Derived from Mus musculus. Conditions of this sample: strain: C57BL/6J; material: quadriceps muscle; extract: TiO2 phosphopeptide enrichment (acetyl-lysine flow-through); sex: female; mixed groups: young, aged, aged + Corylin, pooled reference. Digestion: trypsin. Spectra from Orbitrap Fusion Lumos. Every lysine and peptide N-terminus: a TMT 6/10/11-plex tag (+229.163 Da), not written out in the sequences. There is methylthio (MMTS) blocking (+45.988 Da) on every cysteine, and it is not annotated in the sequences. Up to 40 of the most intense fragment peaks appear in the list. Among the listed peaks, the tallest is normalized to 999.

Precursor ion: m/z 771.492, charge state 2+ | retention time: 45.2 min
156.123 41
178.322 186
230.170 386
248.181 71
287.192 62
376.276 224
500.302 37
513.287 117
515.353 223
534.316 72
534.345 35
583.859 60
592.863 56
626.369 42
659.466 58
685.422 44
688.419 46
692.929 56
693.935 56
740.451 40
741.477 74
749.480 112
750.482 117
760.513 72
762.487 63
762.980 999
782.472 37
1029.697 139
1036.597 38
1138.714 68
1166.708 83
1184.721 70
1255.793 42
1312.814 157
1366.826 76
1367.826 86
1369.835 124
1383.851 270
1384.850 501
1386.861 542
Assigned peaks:
230.170,cleaved tag
287.192,b1
376.276,y1
513.287,b3
515.353,y7^2
583.859,b9^2
626.369,b4
659.466,y4
760.513,y5
762.487,precursor-H2O^2
762.980,precursor-NH3^2
782.472,b5
1029.697,y7
1036.597,b8-NH3
1138.714,a9
1166.708,b9
1255.793,y9
Putative peptide: GPEIRTGLIK [0.99]
Modified residues: only the fixed ones; Elemental formula: C64[13C]8H126N16[15N]2O18; Calculated monoisotopic mass: 1540.9707 Da; Matched intensity: 49%; Bonds covered: 6 of 9; Source protein: Pyruvate kinase PKM (Pkm, P52480); Location: 116-125; Taxon: Mus musculus; Measured neutral mass: 1540.969 Da